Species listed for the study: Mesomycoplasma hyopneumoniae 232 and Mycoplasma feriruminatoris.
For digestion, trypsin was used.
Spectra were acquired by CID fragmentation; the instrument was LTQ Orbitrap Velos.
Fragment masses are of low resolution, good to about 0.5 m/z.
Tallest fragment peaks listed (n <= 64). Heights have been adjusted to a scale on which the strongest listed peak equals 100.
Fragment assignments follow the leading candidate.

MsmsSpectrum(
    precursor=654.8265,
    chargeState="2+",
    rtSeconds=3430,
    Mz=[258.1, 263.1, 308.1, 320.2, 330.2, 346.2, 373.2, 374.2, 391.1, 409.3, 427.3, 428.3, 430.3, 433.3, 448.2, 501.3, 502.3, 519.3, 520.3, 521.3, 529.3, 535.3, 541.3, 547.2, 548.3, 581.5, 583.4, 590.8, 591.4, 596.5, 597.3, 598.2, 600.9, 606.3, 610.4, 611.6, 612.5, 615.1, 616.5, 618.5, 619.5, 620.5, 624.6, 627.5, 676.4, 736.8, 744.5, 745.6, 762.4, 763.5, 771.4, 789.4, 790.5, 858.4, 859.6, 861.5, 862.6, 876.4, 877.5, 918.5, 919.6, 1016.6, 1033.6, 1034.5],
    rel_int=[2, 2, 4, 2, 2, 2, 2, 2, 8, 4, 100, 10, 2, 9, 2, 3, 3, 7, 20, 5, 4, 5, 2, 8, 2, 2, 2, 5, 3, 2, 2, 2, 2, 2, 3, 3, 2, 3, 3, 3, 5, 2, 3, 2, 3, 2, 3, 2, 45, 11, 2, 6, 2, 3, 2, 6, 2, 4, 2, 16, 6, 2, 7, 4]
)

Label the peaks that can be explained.
y3 346.2
b4-H2O 373.2
b4 391.1
y4 433.3
b5 448.2
y5-H2O 502.3
a6 519.3
y5 520.3
y5 isotope 521.3
b6-H2O 529.3
b6 547.2
b6 isotope 548.3
y11 2+ 590.8
b7 676.4
y7-H2O 744.5
y7 762.4
y7 isotope 763.5
b8-H2O 771.4
b8 789.4
b8 isotope 790.5
b9-H2O 858.4
y8 861.5
y8 isotope 862.6
b9 876.4
b9 isotope 877.5
y9 918.5
y9 isotope 919.6
y10 1033.6
b11 1034.5

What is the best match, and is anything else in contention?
{"AGFDGVEISSAQK": "confident, 99%"}

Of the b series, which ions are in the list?
b4, b5, b6, b7, b8, b9 and b11.